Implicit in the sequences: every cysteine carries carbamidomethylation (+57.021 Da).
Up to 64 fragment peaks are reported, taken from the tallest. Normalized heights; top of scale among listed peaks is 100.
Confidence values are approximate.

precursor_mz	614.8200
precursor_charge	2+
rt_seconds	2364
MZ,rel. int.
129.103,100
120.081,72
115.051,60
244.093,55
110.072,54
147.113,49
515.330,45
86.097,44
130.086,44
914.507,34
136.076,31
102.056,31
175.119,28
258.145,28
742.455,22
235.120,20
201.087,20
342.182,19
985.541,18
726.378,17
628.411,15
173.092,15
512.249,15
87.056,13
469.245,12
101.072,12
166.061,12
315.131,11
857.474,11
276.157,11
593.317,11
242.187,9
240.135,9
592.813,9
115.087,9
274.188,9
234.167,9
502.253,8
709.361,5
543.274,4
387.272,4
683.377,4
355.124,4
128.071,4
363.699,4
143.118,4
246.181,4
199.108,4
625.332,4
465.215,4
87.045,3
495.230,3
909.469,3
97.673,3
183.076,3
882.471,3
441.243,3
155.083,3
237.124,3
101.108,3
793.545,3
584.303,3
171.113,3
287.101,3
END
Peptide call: (+43.01)-AEAGDNLGALVR (almost certain)
Mods: carbamylation on the N-terminus | Chemical formula: C50H85N17O19 | Monoisotopic mass: 1227.6208 Da | Organism: Homo sapiens | Observed mass: 1227.625 Da | Residues whose order the peaks leave open: G4-D5, G8-A9
Fragment assignments:
imm. L/I 86.097
a1 87.056
imm. E 102.056
b1 115.051
y1 175.119
b2 244.093
y2 274.188
GDN internal 287.101
b3 315.131
y3 387.272
y5 515.330
y6 628.411
y7 742.455
y9 914.507
y10 985.541

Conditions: The sample material stems from Homo sapiens. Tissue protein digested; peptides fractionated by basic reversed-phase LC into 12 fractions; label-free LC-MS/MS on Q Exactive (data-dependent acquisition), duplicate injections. Peptides were produced with trypsin as the protease. MS2 fragmentation method: HCD.